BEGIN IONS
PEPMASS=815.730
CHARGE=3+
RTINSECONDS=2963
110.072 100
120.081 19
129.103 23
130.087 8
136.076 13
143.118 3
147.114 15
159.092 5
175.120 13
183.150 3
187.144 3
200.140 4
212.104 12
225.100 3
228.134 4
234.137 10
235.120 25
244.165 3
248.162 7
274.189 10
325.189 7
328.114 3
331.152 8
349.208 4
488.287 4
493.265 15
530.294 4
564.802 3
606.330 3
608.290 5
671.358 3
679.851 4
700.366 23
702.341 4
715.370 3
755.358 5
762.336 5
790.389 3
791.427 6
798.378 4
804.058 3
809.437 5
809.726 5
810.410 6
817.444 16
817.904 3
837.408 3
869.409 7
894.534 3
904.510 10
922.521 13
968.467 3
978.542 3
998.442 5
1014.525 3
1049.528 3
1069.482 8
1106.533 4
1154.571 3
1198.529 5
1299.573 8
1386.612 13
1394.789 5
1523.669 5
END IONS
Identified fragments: y_1 +K (147.114) | y_2 +T (248.162) | y_3 +T (349.208) | y_5 +GS (493.265) | y_6 +D (608.290) | y_7 +F (755.358) | y_8 +N (869.409) | y_9 +E (998.442) | y_10 +A (1069.482) | y_11 +E (1198.529) | y_12 +T (1299.573) | y_13 +S (1386.612) | y_14 +H (1523.669) | y_14^2+ (762.336) | y_21^2+ (1154.571) | b_2 +HP (235.120) | b_7 (809.437) | b_8 +L (922.521) | b_9^2+ +H (530.294) | y_1-H2O (129.103) | y_1-NH3 (130.087) | b_3-H2O (331.152) | b_7-H2O (791.427) | b_8-H2O (904.510) | b_10-H2O^2+ (564.802) | b_12-H2O^2+ (679.851) | b_13-H2O^2+ (715.370) | b_15-NH3^2+ (837.408) | precursor-H2O^3+ (809.726) | NI-CO internal (200.140) | PN internal (212.104) | HS internal (225.100) | NI internal (228.134) | PNI internal (325.189) | imm H (110.072) | imm F (120.081)
Peptide candidates:
- HPNILSFLHSTEAENFDGSTTK [very strong, 99%]
PTMs: none; Chemical formula: C107H161N29O37; Calculated monoisotopic mass: 2444.1608 Da; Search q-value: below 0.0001; Neutral mass: 2444.168 Da

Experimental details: Protein cleavage by trypsin. Ions fragmented via HCD.